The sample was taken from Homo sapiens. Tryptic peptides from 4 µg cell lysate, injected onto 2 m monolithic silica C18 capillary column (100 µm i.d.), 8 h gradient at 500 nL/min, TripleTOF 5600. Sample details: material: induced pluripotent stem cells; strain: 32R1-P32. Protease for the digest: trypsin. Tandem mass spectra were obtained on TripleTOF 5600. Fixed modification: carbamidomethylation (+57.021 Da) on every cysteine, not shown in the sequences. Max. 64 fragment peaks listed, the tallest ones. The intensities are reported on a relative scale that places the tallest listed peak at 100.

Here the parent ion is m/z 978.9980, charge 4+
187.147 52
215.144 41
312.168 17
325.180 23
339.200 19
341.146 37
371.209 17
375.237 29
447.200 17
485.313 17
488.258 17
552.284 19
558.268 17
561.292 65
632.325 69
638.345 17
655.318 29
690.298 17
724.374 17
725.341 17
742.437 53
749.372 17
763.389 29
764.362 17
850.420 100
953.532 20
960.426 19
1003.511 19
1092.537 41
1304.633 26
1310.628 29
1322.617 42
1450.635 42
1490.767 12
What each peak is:
y3 +VTR 375.237
y5 +GE 561.292
y6 +A 632.325
y7 +M 763.389
y8 +S 850.420
y10 +LE 1092.537
y12 +ET 1322.617
y12-H2O 1304.633
a2 187.147
internal-PIQ 339.200
internal-PNLYHV 724.374
Candidate: TLLPNLYHVGGASWAGASGLLSSPIQETLESMAGEVTR
ID confidence: 0.60